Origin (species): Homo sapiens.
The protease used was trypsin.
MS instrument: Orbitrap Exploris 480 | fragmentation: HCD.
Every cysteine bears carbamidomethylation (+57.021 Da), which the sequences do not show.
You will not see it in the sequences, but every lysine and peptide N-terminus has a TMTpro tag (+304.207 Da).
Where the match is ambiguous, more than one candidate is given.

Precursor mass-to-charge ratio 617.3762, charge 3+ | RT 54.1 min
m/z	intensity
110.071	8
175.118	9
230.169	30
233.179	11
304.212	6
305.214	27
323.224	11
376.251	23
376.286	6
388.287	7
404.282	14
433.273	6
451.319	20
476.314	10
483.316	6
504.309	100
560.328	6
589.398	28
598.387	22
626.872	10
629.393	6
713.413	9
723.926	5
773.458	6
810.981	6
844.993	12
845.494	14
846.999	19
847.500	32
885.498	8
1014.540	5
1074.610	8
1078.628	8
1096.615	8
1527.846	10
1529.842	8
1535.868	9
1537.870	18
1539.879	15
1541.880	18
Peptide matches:
1. VKETADFK (99%)
Mods: only the fixed ones
Molecular formula: C66[13C]21H143N13[15N]6O23
Theoretical neutral mass: 1849.1131 Da
Mass error: -3.4 ppm
Share of listed intensity explained: 22%
Cleavages seen: 6 of 7
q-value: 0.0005
Protein: Filamin-A (FLNA, P21333)
Protein positions: 497-504
Species: Homo sapiens
Measured neutral mass: 1849.107 Da
Order not fixed by the main ion series: T4-A5
Peak annotations: {"whole tag": 305.214, "a(1)": 376.286, "b(1)": 404.282, "y(1)": 451.319, "b(3) 2+": 483.316, "y(2)": 598.387, "b(6) 2+": 626.872, "y(3)": 713.413, "y(7) 2+": 723.926, "y(5)": 885.498, "y(6)": 1014.540}